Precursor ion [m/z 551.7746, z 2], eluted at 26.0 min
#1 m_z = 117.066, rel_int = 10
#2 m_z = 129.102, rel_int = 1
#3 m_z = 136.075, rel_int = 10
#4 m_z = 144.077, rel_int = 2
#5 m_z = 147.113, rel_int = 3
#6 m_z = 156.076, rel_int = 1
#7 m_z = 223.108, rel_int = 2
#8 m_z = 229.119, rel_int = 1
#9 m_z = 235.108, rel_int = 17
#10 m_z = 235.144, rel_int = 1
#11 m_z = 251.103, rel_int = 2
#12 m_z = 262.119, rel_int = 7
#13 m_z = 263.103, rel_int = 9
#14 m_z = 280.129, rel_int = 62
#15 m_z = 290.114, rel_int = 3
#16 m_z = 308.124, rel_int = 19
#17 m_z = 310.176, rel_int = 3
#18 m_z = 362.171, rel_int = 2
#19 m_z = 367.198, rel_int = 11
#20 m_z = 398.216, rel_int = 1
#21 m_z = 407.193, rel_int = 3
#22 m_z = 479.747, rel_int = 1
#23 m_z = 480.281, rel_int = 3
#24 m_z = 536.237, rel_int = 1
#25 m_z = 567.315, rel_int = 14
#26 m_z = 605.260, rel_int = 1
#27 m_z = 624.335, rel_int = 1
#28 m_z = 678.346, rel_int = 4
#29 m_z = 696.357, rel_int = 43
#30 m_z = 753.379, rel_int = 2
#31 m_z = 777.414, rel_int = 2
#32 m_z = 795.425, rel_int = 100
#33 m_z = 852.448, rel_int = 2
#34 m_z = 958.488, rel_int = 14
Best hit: (cam)-SYVESIGYK 0.70
Peaks accounted for: 147.113 (y1); 310.176 (y2); 367.198 (y3); 480.281 (y4); 567.315 (y5); 696.357 (y6); 795.425 (y7); 398.216 (y7++); 958.488 (y8); 479.747 (y8++); 308.124 (b2); 407.193 (b3); 536.237 (b4); 129.102 (y1-H2O); 678.346 (y6-H2O); 777.414 (y7-H2O); 290.114 (b2-H2O); 605.260 (b5-H2O); 117.066 (a1); 280.129 (a2); 229.119 (VE internal); 136.075 (imm. Y)

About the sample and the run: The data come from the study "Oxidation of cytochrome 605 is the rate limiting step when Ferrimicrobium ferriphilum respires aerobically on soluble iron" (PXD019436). Sample: Ferrimicrobium acidiphilum DSM 19497. Sample conditions: strain: DSM 19497; material: cells. Proteolytic enzyme: trypsin. Instrument: Orbitrap Fusion, HCD.